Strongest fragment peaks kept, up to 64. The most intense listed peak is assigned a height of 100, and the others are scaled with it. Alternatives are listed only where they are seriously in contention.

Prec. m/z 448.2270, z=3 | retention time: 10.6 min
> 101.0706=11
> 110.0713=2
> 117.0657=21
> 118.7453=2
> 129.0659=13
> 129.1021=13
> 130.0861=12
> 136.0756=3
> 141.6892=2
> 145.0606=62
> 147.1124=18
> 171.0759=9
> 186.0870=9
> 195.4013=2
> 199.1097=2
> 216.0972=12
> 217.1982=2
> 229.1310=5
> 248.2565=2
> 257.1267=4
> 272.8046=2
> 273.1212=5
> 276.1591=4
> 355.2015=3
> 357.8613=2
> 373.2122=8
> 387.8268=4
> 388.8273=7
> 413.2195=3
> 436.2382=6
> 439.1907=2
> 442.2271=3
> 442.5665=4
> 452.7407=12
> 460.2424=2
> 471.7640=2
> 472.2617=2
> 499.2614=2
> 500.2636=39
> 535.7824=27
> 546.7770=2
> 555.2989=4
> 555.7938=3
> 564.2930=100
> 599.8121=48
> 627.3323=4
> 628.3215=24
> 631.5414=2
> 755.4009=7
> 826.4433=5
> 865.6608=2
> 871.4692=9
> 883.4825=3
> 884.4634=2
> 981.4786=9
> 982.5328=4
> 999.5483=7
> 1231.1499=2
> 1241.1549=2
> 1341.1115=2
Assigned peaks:
147.1124 → y1 +K
276.1591 → y2 +E
373.2122 → y3 +P
460.2424 → y4 +S
871.4692 → y8
436.2382 → y8++
500.2636 → y10++ +GA
535.7824 → y11++ +A
564.2930 → y12++ +G
599.8121 → y13++ +A
628.3215 → y14++ +G
145.0606 → b2 +SG
216.0972 → b3 +A
273.1212 → b4 +G
442.2271 → b11++
129.1021 → y1-H2O
130.0861 → y1-NH3
355.2015 → y3-H2O
117.0657 → a2
101.0706 → int GA-CO
129.0659 → int GA
186.0870 → int GAG
257.1267 → int GAGA
499.2614 → int PRASS
Proposed peptide: SGAGAGAPRASSPEK - confident, 99%
Formula: C54H91N19O21; Error: -3.4 ppm; Matched intensity: 77%; Cleavages seen: 10 of 14; From protein: EH domain-binding protein 1-like protein 1 (EHBP1L1, Q8N3D4); Residues: 1006-1020; Measured neutral mass: 1341.659 Da

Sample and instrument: Sample organism: Homo sapiens. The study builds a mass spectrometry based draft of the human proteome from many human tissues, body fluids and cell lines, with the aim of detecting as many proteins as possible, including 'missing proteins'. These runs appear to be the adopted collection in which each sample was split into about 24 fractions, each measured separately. Spectra were acquired by HCD fragmentation.